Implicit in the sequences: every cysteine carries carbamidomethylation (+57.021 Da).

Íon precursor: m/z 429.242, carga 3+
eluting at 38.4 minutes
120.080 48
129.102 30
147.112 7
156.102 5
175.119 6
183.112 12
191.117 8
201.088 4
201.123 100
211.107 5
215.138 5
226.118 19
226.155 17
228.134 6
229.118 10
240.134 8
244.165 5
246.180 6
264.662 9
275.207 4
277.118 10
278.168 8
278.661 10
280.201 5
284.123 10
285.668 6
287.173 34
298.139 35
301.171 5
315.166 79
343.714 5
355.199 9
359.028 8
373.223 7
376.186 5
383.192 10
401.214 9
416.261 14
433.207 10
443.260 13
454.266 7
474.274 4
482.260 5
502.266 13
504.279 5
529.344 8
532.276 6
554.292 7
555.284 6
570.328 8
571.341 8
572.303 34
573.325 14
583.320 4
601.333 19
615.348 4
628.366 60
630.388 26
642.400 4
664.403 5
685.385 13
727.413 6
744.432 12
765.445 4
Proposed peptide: PKFEVIEKPQA [secure, 99%]
Mods: none
Molecular formula: C60H96N14O17
Calculated mass: 1284.7078 Da
Matched intensity: 36%
Bonds covered: 7 of 10
From protein: ATP synthase peripheral stalk subunit F6, mitochondrial (ATP5PF, P18859)
Location: 98-108
Species: Homo sapiens
Precursor neutral mass: 1284.704 Da
Residues the ladder does not order: P1-K2, P9-A11
Marked peaks: 315.166: y3, 443.260: y4, 572.303: y5, 685.385: y6, 226.155: b2, 373.223: b3, 502.266: b4, 601.333: b5, 301.171: b5^2, 201.088: y2-17, 298.139: y3-17, 554.292: y5-18, 583.320: b5-18, 474.274: a4, 355.199: int(EKP), 376.186: int(FEV), 504.279: int(KFEV), 120.080: F immonium

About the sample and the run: Derived from Homo sapiens. Sample conditions: material: retinal pigment epithelium, organelle-enriched fraction; clinical group: early AMD (Minnesota Grading System stage 2). Digestion: trypsin. Acquisition was done on Orbitrap Fusion Lumos.